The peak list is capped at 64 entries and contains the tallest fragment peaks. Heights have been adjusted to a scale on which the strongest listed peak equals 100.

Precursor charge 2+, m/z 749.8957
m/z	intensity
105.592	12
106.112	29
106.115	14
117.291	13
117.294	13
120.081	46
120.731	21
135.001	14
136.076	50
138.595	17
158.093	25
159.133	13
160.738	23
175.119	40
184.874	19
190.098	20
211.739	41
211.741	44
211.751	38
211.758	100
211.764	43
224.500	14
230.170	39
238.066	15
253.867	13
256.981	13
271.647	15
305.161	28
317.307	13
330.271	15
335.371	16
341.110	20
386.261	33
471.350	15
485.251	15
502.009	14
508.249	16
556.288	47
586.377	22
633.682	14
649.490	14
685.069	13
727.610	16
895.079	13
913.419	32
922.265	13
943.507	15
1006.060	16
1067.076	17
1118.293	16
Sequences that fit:
#1 LK(+229.16)DQNDAYFR | very strong
Modified residues: a TMT 6/10/11-plex tag on K2 | Elemental formula: C64[13C]4H104N17[15N]O20 | Intensity explained: 32% | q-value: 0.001 | Protein match: Poly [ADP-ribose] polymerase (Parp, P35875) | Protein positions: 227-236 | Organism: Drosophila melanogaster | Precursor neutral mass: 1497.777 Da
Fragment matches: 120.081 -> Imm-F | 136.076 -> Imm-Y | 158.093 -> y1-17 | 175.119 -> y1 | 230.170 -> cleaved tag | 305.161 -> y2-17 | 471.350 -> b2 | 485.251 -> y3 | 556.288 -> y4 | 586.377 -> b3 | 913.419 -> y7 | 943.507 -> b6

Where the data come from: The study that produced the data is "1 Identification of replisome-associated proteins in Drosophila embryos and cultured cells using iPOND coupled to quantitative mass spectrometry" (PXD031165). Origin (species): Drosophila melanogaster. Sample conditions: material: whole embryos; time: 3-5 h after egg laying (post-MZT); extract: iPOND streptavidin pull-down of EdU-labelled nascent chromatin; multiplexed conditions: EdU pulse and thymidine chase replicates. The proteins underwent trypsin digestion. Peptide fragmentation: HCD.